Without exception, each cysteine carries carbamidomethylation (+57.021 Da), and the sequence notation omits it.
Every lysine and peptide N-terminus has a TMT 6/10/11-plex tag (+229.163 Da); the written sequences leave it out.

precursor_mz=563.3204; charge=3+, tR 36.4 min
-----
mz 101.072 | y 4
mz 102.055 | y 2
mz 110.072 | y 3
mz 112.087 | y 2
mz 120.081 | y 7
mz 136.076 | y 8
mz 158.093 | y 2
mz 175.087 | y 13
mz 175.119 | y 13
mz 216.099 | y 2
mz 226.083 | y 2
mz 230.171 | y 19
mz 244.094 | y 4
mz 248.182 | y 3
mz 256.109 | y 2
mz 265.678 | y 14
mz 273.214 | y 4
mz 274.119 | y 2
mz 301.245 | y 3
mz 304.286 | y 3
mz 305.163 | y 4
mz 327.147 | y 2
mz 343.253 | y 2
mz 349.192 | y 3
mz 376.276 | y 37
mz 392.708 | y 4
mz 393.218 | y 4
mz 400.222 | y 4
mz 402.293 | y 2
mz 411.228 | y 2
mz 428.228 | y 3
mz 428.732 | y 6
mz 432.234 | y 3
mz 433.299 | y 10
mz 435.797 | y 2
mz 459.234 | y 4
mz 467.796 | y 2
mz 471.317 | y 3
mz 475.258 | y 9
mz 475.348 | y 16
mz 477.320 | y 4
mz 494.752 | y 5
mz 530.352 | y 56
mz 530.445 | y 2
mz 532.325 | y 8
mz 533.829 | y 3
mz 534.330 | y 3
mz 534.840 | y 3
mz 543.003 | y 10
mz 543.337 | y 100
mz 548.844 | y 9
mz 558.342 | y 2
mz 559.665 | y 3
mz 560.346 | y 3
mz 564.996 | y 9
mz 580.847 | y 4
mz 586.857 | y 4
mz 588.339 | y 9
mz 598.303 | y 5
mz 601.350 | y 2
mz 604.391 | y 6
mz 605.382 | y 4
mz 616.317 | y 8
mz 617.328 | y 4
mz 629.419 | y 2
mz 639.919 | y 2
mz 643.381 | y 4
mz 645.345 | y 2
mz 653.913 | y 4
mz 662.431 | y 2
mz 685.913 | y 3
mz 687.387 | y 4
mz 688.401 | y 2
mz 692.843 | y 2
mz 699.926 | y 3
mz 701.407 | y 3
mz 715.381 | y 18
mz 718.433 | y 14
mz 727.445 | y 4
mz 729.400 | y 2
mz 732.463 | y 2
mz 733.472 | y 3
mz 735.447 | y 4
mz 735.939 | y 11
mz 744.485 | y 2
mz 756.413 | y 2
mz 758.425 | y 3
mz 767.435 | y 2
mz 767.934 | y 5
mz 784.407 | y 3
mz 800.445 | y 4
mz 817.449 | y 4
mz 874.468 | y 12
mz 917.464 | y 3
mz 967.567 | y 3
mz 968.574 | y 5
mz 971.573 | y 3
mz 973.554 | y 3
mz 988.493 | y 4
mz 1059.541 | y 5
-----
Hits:
* DSPSVW(+15.99)AAVPGK, fairly confident
Chemical formula: C71[13C]8H124N16[15N]2O22
Explained intensity: 29%
Bond coverage: 9 of 11
Protein: Profilin-1 (Pfn1, P62963)
Position in protein: 27-38
Precursor neutral mass: 1686.939 Da
Order not fixed by the main ion series: D1-S2, P3-S4
Ions assigned:
mz,ion
230.171,cleaved tag
265.678,y3 2+
376.276,y1
432.234,b2
433.299,y2
530.352,y3
598.303,b4-H2O
616.317,b4
629.419,y4
687.387,a5
715.381,b5
917.464,b6
973.554,y7
988.493,b7
1059.541,b8

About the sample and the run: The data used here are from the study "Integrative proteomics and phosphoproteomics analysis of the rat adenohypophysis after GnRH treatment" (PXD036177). Material from Rattus norvegicus was analysed. Sample conditions: material: adenohypophysis; multiplexed conditions: negative control and GnRH (gonadorelin) treated. Peptides were produced with trypsin as the protease. Fragment spectra were generated by HCD and measured on Q Exactive HF.